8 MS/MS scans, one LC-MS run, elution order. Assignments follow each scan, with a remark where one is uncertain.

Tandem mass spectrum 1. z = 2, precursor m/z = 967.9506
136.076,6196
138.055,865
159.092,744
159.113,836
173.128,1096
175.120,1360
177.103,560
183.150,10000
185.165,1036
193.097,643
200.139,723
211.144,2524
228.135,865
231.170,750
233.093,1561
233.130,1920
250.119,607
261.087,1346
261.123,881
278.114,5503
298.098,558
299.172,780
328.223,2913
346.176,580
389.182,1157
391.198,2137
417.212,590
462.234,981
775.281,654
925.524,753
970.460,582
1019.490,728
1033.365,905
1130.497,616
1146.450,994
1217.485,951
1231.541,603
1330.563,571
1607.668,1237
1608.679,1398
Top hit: YNLAIEEHC(+57.02)TFGD(+57.02)PIV
Estimated confidence: 0.65
Fragment assignments:
136.076,6196 (Y immonium)
138.055,865 (unassigned)
159.092,744 (unassigned)
159.113,836 (unassigned)
173.128,1096 (unassigned)
175.120,1360 (unassigned)
177.103,560 (unassigned)
183.150,10000 (unassigned)
185.165,1036 (unassigned)
193.097,643 (unassigned)
200.139,723 (unassigned)
211.144,2524 (unassigned)
228.135,865 (unassigned)
231.170,750 (y2)
233.093,1561 (unassigned)
233.130,1920 (unassigned)
250.119,607 (a2)
261.087,1346 (b2-NH3)
261.123,881 (unassigned)
278.114,5503 (b2)
298.098,558 (unassigned)
299.172,780 (int(NLA))
328.223,2913 (y3)
346.176,580 (unassigned)
389.182,1157 (unassigned)
391.198,2137 (b3)
417.212,590 (unassigned)
462.234,981 (b4)
775.281,654 (unassigned)
925.524,753 (unassigned)
970.460,582 (b8)
1019.490,728 (unassigned)
1033.365,905 (unassigned)
1130.497,616 (b9)
1146.450,994 (unassigned)
1217.485,951 (unassigned)
1231.541,603 (b10)
1330.563,571 (unassigned)
1607.668,1237 (b13)
1608.679,1398 (b13 13C)

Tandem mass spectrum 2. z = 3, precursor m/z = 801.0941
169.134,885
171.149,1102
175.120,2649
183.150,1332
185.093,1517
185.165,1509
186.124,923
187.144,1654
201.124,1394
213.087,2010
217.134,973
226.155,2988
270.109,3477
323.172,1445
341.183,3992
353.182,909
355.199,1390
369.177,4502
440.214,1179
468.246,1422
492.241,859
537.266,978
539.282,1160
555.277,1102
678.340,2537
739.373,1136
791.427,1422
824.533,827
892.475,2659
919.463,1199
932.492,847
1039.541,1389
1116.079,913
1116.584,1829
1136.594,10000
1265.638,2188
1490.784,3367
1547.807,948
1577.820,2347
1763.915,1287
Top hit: (+57.02)-IPDGVVSVSPKEPFTISVWMR
Estimated confidence: 0.85
Fragment assignments:
169.134,885 (unassigned)
171.149,1102 (unassigned)
175.120,2649 (y1)
183.150,1332 (unassigned)
185.093,1517 (int(SP))
185.165,1509 (unassigned)
186.124,923 (unassigned)
187.144,1654 (unassigned)
201.124,1394 (int(IS))
213.087,2010 (int(PD))
217.134,973 (unassigned)
226.155,2988 (int(PK))
270.109,3477 (int(PDG))
323.172,1445 (unassigned)
341.183,3992 (unassigned)
353.182,909 (unassigned)
355.199,1390 (a3)
369.177,4502 (int(PDGV))
440.214,1179 (b4)
468.246,1422 (int(PDGVV))
492.241,859 (y3)
537.266,978 (unassigned)
539.282,1160 (b5)
555.277,1102 (int(PDGVVS))
678.340,2537 (y5)
739.373,1136 (unassigned)
791.427,1422 (y6)
824.533,827 (unassigned)
892.475,2659 (y7)
919.463,1199 (unassigned)
932.492,847 (unassigned)
1039.541,1389 (y8)
1116.079,913 (y20(2+))
1116.584,1829 (y20(2+) 13C)
1136.594,10000 (y9)
1265.638,2188 (y10)
1490.784,3367 (y12)
1547.807,948 (unassigned)
1577.820,2347 (y13)
1763.915,1287 (y15)

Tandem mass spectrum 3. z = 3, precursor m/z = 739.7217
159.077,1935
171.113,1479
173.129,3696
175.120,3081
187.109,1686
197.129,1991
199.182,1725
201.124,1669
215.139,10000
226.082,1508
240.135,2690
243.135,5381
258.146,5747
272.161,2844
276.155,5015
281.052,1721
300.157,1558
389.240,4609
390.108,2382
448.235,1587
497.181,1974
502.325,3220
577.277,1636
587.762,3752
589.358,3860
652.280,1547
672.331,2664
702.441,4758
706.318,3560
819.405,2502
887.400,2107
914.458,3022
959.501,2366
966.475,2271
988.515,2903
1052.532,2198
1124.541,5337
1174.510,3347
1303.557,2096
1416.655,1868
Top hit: (+57.02)-IETELRDIC(+57.02)NDVLSLLEK
Estimated confidence: 0.50
Not ruled out: IE(+57.02)TELRDIC(+57.02)NDVLSLLEK, probability 0.20
These differ only in where the modification sits.
Fragment assignments for the first candidate:
159.077,1935 (unassigned)
171.113,1479 (b1)
173.129,3696 (unassigned)
175.120,3081 (unassigned)
187.109,1686 (unassigned)
197.129,1991 (unassigned)
199.182,1725 (unassigned)
201.124,1669 (unassigned)
215.139,10000 (unassigned)
226.082,1508 (unassigned)
240.135,2690 (unassigned)
243.135,5381 (unassigned)
258.146,5747 (y2-H2O)
272.161,2844 (a2)
276.155,5015 (y2)
281.052,1721 (unassigned)
300.157,1558 (b2)
389.240,4609 (y3)
390.108,2382 (int(C(+57.02)ND))
448.235,1587 (unassigned)
497.181,1974 (unassigned)
502.325,3220 (y4)
577.277,1636 (unassigned)
587.762,3752 (unassigned)
589.358,3860 (y5)
652.280,1547 (unassigned)
672.331,2664 (unassigned)
702.441,4758 (y6)
706.318,3560 (unassigned)
819.405,2502 (unassigned)
887.400,2107 (unassigned)
914.458,3022 (b7)
959.501,2366 (y16(2+))
966.475,2271 (unassigned)
988.515,2903 (unassigned)
1052.532,2198 (unassigned)
1124.541,5337 (unassigned)
1174.510,3347 (unassigned)
1303.557,2096 (unassigned)
1416.655,1868 (b11)

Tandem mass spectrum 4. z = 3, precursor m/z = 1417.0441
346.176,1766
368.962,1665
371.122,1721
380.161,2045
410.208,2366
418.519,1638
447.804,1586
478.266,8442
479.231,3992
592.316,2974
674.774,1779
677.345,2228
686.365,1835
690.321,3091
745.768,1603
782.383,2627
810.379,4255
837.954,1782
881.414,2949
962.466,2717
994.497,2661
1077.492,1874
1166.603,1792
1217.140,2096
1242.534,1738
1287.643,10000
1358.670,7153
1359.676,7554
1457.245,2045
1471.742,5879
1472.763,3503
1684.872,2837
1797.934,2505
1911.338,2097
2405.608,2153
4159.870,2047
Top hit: VFYSITDGDPFSQFTINFNTGVINVIAPLDFEAHPAYK with an M+1 precursor
Estimated confidence: 0.80
Fragment assignments:
346.176,1766 (unassigned)
368.962,1665 (unassigned)
371.122,1721 (unassigned)
380.161,2045 (unassigned)
410.208,2366 (b3)
418.519,1638 (unassigned)
447.804,1586 (unassigned)
478.266,8442 (y4)
479.231,3992 (b4-H2O)
592.316,2974 (b5-H2O)
674.774,1779 (unassigned)
677.345,2228 (unassigned)
686.365,1835 (y6)
690.321,3091 (unassigned)
745.768,1603 (unassigned)
782.383,2627 (unassigned)
810.379,4255 (unassigned)
837.954,1782 (unassigned)
881.414,2949 (unassigned)
962.466,2717 (y8)
994.497,2661 (unassigned)
1077.492,1874 (y9)
1166.603,1792 (unassigned)
1217.140,2096 (unassigned)
1242.534,1738 (unassigned)
1287.643,10000 (y11)
1358.670,7153 (y12)
1359.676,7554 (y12 13C)
1457.245,2045 (unassigned)
1471.742,5879 (y13)
1472.763,3503 (unassigned)
1684.872,2837 (y15)
1797.934,2505 (y16)
1911.338,2097 (unassigned)
2405.608,2153 (unassigned)
4159.870,2047 (unassigned)

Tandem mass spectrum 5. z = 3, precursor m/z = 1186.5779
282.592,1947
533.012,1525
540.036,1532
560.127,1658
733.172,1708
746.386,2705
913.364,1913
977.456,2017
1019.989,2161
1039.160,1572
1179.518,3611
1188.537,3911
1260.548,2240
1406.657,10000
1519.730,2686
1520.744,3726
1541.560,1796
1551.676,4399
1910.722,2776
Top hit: KLDTN(+0.98)SDGQLDFSEFLNLIGGLAMAC(+57.02)HDSFLK
Estimated confidence: 0.45
Not ruled out: KLDTNSDGQ(+0.98)LDFSEFLNLIGGLAMAC(+57.02)HDSFLK, probability 0.05
These differ only in where the modification sits.
Fragment assignments for the first candidate:
282.592,1947 (unassigned)
533.012,1525 (unassigned)
540.036,1532 (unassigned)
560.127,1658 (unassigned)
733.172,1708 (unassigned)
746.386,2705 (y6)
913.364,1913 (unassigned)
977.456,2017 (y8)
1019.989,2161 (b18(2+))
1039.160,1572 (unassigned)
1179.518,3611 (y10)
1188.537,3911 (b11)
1260.548,2240 (unassigned)
1406.657,10000 (y13)
1519.730,2686 (y14)
1520.744,3726 (y14 13C)
1541.560,1796 (unassigned)
1551.676,4399 (b14)
1910.722,2776 (unassigned)

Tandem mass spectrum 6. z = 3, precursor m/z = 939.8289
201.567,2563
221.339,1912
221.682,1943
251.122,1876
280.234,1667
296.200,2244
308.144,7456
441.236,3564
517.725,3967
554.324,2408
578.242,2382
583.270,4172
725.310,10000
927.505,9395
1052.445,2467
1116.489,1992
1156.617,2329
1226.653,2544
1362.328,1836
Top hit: (+57.02)-MFQNFPTELLLSLAVEPLTANFHK
Estimated confidence: 0.35
Fragment assignments:
201.567,2563 (unassigned)
221.339,1912 (unassigned)
221.682,1943 (unassigned)
251.122,1876 (unassigned)
280.234,1667 (unassigned)
296.200,2244 (unassigned)
308.144,7456 (a2)
441.236,3564 (int(PTEL))
517.725,3967 (unassigned)
554.324,2408 (unassigned)
578.242,2382 (b4)
583.270,4172 (unassigned)
725.310,10000 (b5)
927.505,9395 (y8)
1052.445,2467 (b8)
1116.489,1992 (unassigned)
1156.617,2329 (unassigned)
1226.653,2544 (y11)
1362.328,1836 (unassigned)

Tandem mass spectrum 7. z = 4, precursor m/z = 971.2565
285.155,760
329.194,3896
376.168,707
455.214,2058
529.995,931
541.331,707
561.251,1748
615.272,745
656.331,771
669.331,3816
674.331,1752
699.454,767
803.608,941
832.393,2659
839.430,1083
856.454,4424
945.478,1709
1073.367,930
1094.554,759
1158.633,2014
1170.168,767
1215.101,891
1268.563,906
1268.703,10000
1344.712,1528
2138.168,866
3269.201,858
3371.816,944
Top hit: (+43.01)-QLESNKIPELDMTEVVAPFMANIPLLLYPQDGPR
Estimated confidence: 0.40
Fragment assignments:
285.155,760 (b2)
329.194,3896 (y3)
376.168,707 (int(PFM))
455.214,2058 (int(PELD))
529.995,931 (unassigned)
541.331,707 (unassigned)
561.251,1748 (int(PFMAN))
615.272,745 (b5)
656.331,771 (unassigned)
669.331,3816 (y6)
674.331,1752 (int(PFMANI))
699.454,767 (unassigned)
803.608,941 (unassigned)
832.393,2659 (y7)
839.430,1083 (b7-NH3)
856.454,4424 (b7)
945.478,1709 (y8)
1073.367,930 (unassigned)
1094.554,759 (unassigned)
1158.633,2014 (unassigned)
1170.168,767 (unassigned)
1215.101,891 (unassigned)
1268.563,906 (unassigned)
1268.703,10000 (y11)
1344.712,1528 (unassigned)
2138.168,866 (unassigned)
3269.201,858 (unassigned)
3371.816,944 (unassigned)

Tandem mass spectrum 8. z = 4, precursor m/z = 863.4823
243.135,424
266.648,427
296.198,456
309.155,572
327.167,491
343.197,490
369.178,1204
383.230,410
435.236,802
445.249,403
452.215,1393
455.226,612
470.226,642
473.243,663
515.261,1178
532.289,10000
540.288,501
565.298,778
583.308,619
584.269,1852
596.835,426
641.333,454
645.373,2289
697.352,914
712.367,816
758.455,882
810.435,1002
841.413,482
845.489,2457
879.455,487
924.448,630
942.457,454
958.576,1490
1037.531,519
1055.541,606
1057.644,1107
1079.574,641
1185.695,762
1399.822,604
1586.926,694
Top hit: VMLEPAAETIPQTQEIISVTLQVLSLLPPYR with an M+1 precursor
Estimated confidence: 0.95
Fragment assignments:
243.135,424 (int(LE))
266.648,427 (y4(2+))
296.198,456 (unassigned)
309.155,572 (int(PQT-H2O))
327.167,491 (int(PQT))
343.197,490 (int(TLQ))
369.178,1204 (int(EPAA))
383.230,410 (unassigned)
435.236,802 (y3)
445.249,403 (a4)
452.215,1393 (unassigned)
455.226,612 (b4-H2O)
470.226,642 (int(PAAET))
473.243,663 (b4)
515.261,1178 (y4-NH3)
532.289,10000 (y4)
540.288,501 (unassigned)
565.298,778 (unassigned)
583.308,619 (int(PAAETI))
584.269,1852 (int(PQTQE))
596.835,426 (unassigned)
641.333,454 (b6)
645.373,2289 (y5)
697.352,914 (int(PQTQEI))
712.367,816 (b7)
758.455,882 (y6)
810.435,1002 (unassigned)
841.413,482 (b8)
845.489,2457 (y7)
879.455,487 (unassigned)
924.448,630 (b9-H2O)
942.457,454 (b9)
958.576,1490 (y8)
1037.531,519 (b10-H2O)
1055.541,606 (b10)
1057.644,1107 (y9)
1079.574,641 (unassigned)
1185.695,762 (y10)
1399.822,604 (y12)
1586.926,694 (unassigned)

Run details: Sample: Homo sapiens. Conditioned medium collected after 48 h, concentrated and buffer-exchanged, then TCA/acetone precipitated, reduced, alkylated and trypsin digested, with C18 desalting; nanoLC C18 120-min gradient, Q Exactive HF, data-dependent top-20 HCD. For digestion, trypsin was used. Run on Q Exactive HF.